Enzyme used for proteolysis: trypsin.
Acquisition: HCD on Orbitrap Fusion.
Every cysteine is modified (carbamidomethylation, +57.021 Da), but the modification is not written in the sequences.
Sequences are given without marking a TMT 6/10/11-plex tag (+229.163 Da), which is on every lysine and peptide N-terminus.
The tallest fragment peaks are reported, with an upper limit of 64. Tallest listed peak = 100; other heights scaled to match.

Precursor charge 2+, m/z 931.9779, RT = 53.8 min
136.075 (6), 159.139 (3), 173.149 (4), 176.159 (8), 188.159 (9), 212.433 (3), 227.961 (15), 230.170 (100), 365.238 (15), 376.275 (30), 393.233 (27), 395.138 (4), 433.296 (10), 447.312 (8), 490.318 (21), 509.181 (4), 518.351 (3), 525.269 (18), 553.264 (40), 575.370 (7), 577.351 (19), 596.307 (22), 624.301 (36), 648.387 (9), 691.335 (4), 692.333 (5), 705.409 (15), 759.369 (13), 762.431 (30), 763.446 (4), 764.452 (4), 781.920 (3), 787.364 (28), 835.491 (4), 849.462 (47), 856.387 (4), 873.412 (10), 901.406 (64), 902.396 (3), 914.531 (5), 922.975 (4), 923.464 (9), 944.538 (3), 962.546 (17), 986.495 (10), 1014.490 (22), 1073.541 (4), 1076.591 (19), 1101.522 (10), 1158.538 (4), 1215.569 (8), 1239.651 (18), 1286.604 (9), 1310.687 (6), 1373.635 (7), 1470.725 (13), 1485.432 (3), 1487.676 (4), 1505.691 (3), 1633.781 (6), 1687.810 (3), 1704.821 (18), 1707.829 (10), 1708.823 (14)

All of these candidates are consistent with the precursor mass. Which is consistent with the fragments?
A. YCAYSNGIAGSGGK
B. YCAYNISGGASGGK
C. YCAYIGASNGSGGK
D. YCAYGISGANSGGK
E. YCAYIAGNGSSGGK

Candidate B, YCAYNISGGASGGK. Tally of matched b and y ions: 17 for A, 25 for B, 15 for C, 17 for D and 15 for E.

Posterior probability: 0.99
Peak identities:
230.17	whole tag
901.41	b5
849.46	y8
553.26	b2
624.30	b3
376.28	y1
762.43	y7
787.36	b4
393.23	b1
1014.49	b6
596.31	a3
490.32	y3
577.35	y4
1076.59	y10
525.27	a2
1239.65	y11
962.55	y9
365.24	a1
705.41	y6
1470.73	y13
759.37	a4
1101.52	b7
986.50	a6
433.30	y2
873.41	a5
923.46	parent-17^2+
648.39	y5
1286.60	b10
1215.57	b9
1373.64	b11
1310.69	y12
136.08	imm. Y
1158.54	b8
395.14	internal CAY
922.98	parent-18^2+
509.18	internal CAYN
1487.68	b13
944.54	y9-18